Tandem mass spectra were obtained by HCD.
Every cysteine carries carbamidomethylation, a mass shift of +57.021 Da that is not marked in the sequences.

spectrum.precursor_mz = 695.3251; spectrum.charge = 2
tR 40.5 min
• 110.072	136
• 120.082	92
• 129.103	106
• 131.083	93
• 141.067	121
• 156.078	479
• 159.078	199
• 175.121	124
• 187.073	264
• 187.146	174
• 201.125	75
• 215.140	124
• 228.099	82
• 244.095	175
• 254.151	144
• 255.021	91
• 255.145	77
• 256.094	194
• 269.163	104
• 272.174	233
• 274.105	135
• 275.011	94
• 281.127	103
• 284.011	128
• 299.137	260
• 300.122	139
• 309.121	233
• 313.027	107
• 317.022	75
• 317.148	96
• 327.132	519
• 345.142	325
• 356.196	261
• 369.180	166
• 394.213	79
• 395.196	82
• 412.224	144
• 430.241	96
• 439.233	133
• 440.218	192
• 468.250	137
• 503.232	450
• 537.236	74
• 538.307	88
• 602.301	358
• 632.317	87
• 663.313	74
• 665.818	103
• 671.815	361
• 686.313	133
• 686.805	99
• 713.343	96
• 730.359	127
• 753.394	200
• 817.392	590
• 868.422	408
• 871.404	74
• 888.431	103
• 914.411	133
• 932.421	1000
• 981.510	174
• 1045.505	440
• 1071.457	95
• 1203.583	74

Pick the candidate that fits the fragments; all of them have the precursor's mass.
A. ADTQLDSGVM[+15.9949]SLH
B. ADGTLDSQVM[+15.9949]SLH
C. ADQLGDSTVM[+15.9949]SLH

The peptide is ADGTLDSQVM[+15.9949]SLH (B).

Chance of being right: 0.99
Fragment matches: 156.078 y1 | 269.163 y2 | 356.196 y3 | 503.232 y4 | 602.301 y5 | 730.359 y6 | 817.392 y7 | 932.421 y8 | 1045.505 y9 | 1203.583 y11 | 187.073 b2 | 244.095 b3 | 345.142 b4 | 439.233 y4-CH4SO | 753.394 y7-CH4SO | 868.422 y8-CH4SO | 914.411 y8-H2O | 981.510 y9-CH4SO | 327.132 b4-H2O | 440.218 b5-H2O | 159.078 a2 | 317.148 a4 | 686.313 prec-H2O²⁺ | 686.805 prec-NH3²⁺ | 187.146 int TL-CO | 201.125 int SL | 215.140 int TL | 256.094 int DGT-H2O | 274.105 int DGT | 110.072 immonium H